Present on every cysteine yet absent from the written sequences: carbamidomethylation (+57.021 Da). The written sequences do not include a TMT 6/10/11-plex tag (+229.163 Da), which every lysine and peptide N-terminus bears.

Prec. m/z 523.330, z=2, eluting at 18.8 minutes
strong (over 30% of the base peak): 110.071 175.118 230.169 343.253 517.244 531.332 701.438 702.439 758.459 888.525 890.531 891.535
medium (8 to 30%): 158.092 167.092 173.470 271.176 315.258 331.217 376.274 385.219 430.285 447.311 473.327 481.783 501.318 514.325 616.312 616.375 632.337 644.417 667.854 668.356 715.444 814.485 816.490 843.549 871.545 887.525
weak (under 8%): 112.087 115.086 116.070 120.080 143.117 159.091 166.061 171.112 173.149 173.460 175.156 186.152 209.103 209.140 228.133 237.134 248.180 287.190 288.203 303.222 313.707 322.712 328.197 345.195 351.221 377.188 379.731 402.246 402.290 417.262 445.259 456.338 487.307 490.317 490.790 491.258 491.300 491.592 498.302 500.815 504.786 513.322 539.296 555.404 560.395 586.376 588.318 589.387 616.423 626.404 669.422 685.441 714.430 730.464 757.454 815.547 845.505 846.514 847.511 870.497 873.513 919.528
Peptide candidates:
* TVTLGGLR (confidence 99%)
Mods: only the fixed ones
Calculated mass: 1044.6494 Da
Share of listed intensity explained: 37%
Species: Chaetomium thermophilum
Neutral mass: 1044.645 Da
Residues the ladder does not order: none
Assigned peaks: y1 = 175.118 | y2 = 288.203 | y4 = 402.246 | y6 = 616.375 | y7 = 715.444 | b1 = 331.217 | b2 = 430.285 | b3 = 531.332 | b4 = 644.417 | b5 = 701.438 | b6 = 758.459 | b7 = 871.545 | y1-NH3 = 158.092 | y2-NH3 = 271.176 | y3-NH3 = 328.197 | y4-NH3 = 385.219 | y5-NH3 = 498.302 | b3-H2O = 513.322 | b4-H2O = 626.404 | a1 = 303.222 | a2 = 402.290 | a4 = 616.423 | a6 = 730.464 | a7 = 843.549 | precursor-H2O^2+ = 514.325 | int. LGG = 228.133 | R-NH3 immonium = 112.087 | cleaved tag = 230.169

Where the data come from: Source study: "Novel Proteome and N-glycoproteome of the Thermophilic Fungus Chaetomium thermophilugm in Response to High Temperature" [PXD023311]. The sample is from Thermochaetoides thermophila. The sample was digested using trypsin. Setup: Q Exactive Plus, HCD.